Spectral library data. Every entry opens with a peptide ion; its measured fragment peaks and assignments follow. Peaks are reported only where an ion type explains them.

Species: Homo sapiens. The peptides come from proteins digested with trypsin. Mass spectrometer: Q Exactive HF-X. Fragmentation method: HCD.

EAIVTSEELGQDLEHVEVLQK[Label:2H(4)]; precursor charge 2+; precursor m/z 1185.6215
[1398.747, 1000] y12
[314.172, 880] b3
[1958.008, 799] y17
[201.087, 620] b2
[1511.831, 546] y13
[392.280, 445] y3
[856.527, 415] y7
[1856.940, 398] y16
[1640.869, 380] y14
[1213.665, 267] y10
[1098.648, 266] y9
[491.351, 251] y4
[1769.903, 250] y15
[620.394, 234] y5
[1029.045, 230] y18^2
[496.278, 226] b5-H2O
[1176.622, 224] p-H2O^2
[413.241, 205] b4
[262.170, 204] y2-NH3
[1879.916, 192] b17
[859.415, 181] b8
[279.197, 178] y2
[985.558, 159] y8
[1177.098, 154] p-NH3^2
[1341.711, 154] y11
[979.509, 153] y17^2
[514.289, 149] b5
[261.187, 133] y2-H2O
[447.175, 133] TSEE internal
[201.123, 112] VT internal
[931.445, 107] b17-H2O^2
[296.159, 92] b3-H2O
[242.151, 87] LQ internal
Estimated probability: 0.99

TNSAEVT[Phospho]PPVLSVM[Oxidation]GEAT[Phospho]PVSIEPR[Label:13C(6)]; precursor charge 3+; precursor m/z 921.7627
[803.471, 1000] y7
[278.192, 757] y2
[607.352, 386] y5
[1143.614, 354] y11-H3PO4
[1241.580, 327] y11
[407.230, 313] y3
[886.517, 305] y8-H3PO4
[602.280, 262] b6
[685.316, 260] b7-H3PO4
[957.553, 259] y9-H3PO4
[1258.577, 175] b12-H2O
[978.487, 165] b10-H3PO4
[1091.572, 156] b11-H3PO4
[216.098, 151] b2
[942.498, 145] y18-H3PO4^2 isotope
[503.209, 135] b5
[356.157, 124] b4-H2O
[966.477, 113] y8-H2O
[520.319, 112] y4
[1055.527, 108] y9
[1076.466, 108] b10
[402.237, 102] y7^2
[303.129, 99] b3
[479.280, 99] y9-H3PO4^2
[585.252, 94] b6-NH3
[1189.544, 89] b11
[285.120, 74] b3-H2O
[941.994, 69] y18-H3PO4^2
[706.417, 65] y6
[572.313, 62] y11-H3PO4^2
[485.203, 60] b5-H2O
Estimated probability: 0.99

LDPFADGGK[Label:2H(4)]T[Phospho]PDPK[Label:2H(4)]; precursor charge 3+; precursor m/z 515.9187
[248.191, 1000] y2
[217.134, 379] PF-CO internal
[201.124, 231] a2
[245.129, 207] PF internal
[229.118, 194] b2
[230.180, 165] y2-H2O
[543.306, 132] y5-H3PO4
[431.192, 112] DPFA internal
[460.272, 99] y4
[316.166, 78] PFA internal
[213.087, 68] DP internal
[610.331, 65] y12-H3PO4^2
[975.544, 49] y10-H3PO4
[1073.518, 40] y10
[904.494, 39] y9-H3PO4
[789.472, 36] y8-H3PO4
[887.449, 33] y8
[360.157, 32] DPF internal
[659.328, 30] y12^2
[1122.604, 26] y11-H3PO4
[219.113, 25] FA internal
[1002.482, 25] y9
[537.259, 19] y10^2
[545.239, 19] PFADGG internal
[334.141, 17] FAD internal
[442.263, 17] y4-H2O
Estimated probability: 0.99

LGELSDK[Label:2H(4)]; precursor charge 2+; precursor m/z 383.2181
[652.344, 1000] y6
[353.196, 400] y3
[466.284, 353] y4
[300.155, 189] b3
[266.165, 187] y2
[595.325, 128] y5
Estimated probability: 0.99